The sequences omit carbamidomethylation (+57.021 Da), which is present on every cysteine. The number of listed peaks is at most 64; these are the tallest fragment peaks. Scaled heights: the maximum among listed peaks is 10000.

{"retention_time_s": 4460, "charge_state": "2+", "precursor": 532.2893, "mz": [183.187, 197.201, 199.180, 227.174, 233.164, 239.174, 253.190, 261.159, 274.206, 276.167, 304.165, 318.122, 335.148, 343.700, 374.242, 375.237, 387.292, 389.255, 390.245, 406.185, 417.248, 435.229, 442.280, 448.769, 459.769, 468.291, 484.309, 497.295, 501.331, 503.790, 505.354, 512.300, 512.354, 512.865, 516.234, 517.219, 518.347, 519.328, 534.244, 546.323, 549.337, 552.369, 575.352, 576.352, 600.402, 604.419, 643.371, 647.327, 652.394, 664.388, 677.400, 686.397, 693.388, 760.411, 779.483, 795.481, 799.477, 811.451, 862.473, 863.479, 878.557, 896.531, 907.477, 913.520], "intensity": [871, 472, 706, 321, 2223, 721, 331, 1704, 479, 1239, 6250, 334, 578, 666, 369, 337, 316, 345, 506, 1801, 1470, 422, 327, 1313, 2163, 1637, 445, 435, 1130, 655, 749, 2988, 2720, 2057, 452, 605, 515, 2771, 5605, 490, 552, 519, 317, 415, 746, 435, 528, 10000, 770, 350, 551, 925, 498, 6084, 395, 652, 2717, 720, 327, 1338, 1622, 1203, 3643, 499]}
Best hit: (+43.01)-IFIIQACR - possible; (+43.01)-LFIIQACR - possible
I/L variants: identical fragment masses.
Neutral mass: 1062.564 Da
Peak identities for the leading candidate: int. II-CO at 199.180 | int. II at 227.174 | int. FI-CO at 233.164 | int. FI at 261.159 | a2 at 276.167 | b2 at 304.165 | y2-NH3 at 318.122 | y2 at 335.148 | int. FII at 374.242 | a3 at 389.255 | y3 at 406.185 | b3 at 417.248 | y4-H2O at 516.234 | y4-NH3 at 517.219 | y4 at 534.244 | y5 at 647.327 | y6 at 760.411 | y7 at 907.477

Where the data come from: This sample is of Homo sapiens origin. The sample: strain: BT-474; material: cultured breast cancer cells; extract: full proteome, hydrophilic strong anion exchange fractionation; fraction: 3. Digested with trypsin. MS/MS fragmentation: HCD.